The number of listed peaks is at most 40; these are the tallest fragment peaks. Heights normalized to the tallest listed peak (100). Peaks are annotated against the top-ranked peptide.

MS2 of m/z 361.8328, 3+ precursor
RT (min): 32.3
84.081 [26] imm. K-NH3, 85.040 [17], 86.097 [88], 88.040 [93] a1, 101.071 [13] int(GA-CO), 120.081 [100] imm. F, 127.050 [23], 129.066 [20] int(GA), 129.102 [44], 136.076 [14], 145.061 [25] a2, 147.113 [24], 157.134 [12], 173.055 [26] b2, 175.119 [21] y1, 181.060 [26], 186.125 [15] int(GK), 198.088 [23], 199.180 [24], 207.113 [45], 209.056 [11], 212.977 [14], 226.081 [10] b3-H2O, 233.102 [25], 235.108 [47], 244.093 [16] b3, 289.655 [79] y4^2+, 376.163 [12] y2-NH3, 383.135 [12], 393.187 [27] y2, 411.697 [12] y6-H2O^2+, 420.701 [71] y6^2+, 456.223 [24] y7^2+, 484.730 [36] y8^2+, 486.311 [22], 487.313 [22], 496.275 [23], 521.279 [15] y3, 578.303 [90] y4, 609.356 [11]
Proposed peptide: DGADFGKW(+31.99)R (confidence 0.90)
Elemental formula: C47H66N14O16; Calculated mass: 1082.4781 Da; Mass error: -1.4 ppm; Species: Bos taurus; Observed mass: 1082.477 Da

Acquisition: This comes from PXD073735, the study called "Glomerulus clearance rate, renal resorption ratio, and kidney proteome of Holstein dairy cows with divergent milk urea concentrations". Species of origin: Bos taurus. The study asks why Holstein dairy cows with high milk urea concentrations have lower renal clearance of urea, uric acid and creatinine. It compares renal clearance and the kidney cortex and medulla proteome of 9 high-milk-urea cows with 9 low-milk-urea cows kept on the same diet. Recorded for this sample: strain: German Holstein; material: kidney cortex and medulla; medium: total mixed ration, 15% crude protein. Proteins were subjected to digestion with trypsin. Spectra from Q Exactive HF.